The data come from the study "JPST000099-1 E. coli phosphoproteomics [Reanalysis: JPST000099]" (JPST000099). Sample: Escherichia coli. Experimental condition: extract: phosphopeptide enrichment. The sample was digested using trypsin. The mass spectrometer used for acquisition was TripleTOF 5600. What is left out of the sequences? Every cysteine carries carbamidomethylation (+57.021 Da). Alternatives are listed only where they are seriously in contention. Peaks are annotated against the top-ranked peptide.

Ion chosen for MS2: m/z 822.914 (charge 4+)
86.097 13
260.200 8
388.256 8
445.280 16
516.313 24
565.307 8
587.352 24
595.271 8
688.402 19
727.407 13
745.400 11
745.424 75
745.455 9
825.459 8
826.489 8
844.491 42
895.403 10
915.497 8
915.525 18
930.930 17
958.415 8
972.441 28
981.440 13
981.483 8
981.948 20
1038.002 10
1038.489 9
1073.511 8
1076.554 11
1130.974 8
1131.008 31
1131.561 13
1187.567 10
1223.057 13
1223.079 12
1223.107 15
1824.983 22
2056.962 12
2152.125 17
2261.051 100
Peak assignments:
260.200  y2+ +IK
388.256  y3+ +Q
445.280  y4+ +G
516.313  y5+ +A
587.352  y6+ +A
688.402  y7+ +T
745.424  y8+ +G
844.491  y9+ +V
915.525  y10+ +A
895.403  b17++
930.930  b18++ +A
981.440  b19++ +T
1038.002  b20++ +I
1073.511  b21++ +A
2261.051  b22+ +D
1131.008  b22++
1187.567  b23++ +L
1223.079  b24++ +A
727.407  y8-H2O+
826.489  y9-H2O+
972.441  b19-H2O++
2056.962  b20-H2O+
86.097  Imm-L/I
981.948  b19++ 13C
Possible peptides:
1. DAGYTAVISHRSGETEDATIADLAVGTAAGQIK	90%
Elemental formula: C139H226N40O52
Share of listed intensity explained: 75%
Bond coverage: 15 of 32
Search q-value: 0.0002